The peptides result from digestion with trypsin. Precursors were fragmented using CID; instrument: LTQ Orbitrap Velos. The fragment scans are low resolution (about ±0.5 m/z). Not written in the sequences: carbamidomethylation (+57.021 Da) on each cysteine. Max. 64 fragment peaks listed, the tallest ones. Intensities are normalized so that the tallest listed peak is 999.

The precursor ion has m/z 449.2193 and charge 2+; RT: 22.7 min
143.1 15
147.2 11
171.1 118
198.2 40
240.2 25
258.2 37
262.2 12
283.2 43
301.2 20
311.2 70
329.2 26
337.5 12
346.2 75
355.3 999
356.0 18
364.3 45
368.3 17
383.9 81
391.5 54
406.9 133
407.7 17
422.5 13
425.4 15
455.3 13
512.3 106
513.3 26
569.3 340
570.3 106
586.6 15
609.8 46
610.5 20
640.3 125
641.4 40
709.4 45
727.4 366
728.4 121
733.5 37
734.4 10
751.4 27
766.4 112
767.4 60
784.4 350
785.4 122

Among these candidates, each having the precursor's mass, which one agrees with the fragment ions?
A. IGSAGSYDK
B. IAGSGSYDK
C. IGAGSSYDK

Candidate A. A count of matched b and y ions gives 13 for A, 8 for B and 9 for C.

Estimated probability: 99%
Peak annotations:
171.1  b2
240.2  b3-18
258.2  b3
262.2  y2
311.2  b4-18
329.2  b4
355.3  y7-18^2
364.3  y7^2
383.9  y8-18^2
512.3  y4
513.3  y4 iso1
569.3  y5
570.3  y5 iso1
640.3  y6
641.4  y6 iso1
709.4  y7-18
727.4  y7
728.4  y7 iso1
733.5  b8-18
734.4  b8-18 iso1
751.4  b8
766.4  y8-18
784.4  y8
785.4  y8 iso1